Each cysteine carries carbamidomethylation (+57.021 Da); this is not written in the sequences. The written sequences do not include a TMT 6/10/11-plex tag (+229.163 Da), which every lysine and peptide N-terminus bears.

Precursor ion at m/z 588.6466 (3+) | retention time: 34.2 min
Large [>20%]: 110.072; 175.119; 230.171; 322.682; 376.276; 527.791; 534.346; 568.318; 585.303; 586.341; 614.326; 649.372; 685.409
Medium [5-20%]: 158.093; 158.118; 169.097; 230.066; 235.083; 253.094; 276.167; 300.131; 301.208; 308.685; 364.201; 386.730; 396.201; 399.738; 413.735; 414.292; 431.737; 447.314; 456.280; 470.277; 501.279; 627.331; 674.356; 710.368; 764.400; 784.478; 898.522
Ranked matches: {"AIGDVVNHDPAVGDR": 0.99}
Calculated monoisotopic mass: 1762.9165 Da | Matched intensity: 52% | Cleavages seen: 8 of 14 | Cleavage: one end was not made by the enzyme
Annotated peaks: y1 at 175.119; y6 at 614.326; b1 at 301.208; b2 at 414.292; b4 at 586.341; b5 at 685.409; b6 at 784.478; b7 at 898.522; y1-NH3 at 158.093; int. PA at 169.097; int. HD at 253.094; H immonium at 110.072; whole tag at 230.171

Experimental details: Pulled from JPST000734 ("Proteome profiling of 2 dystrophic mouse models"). The biological material was derived from Mus musculus. Sample details: strain: C57BL/6 background; material: tibialis anterior muscle; health: mixed: healthy and Duchenne muscular dystrophy models; time: 16 weeks of age; multiplexed genotypes: wild type, mdx, mdx52 (3 mice each); fraction: IEF fraction 33. Proteins were subjected to digestion with trypsin. Instrument: Q Exactive (fragmentation by HCD).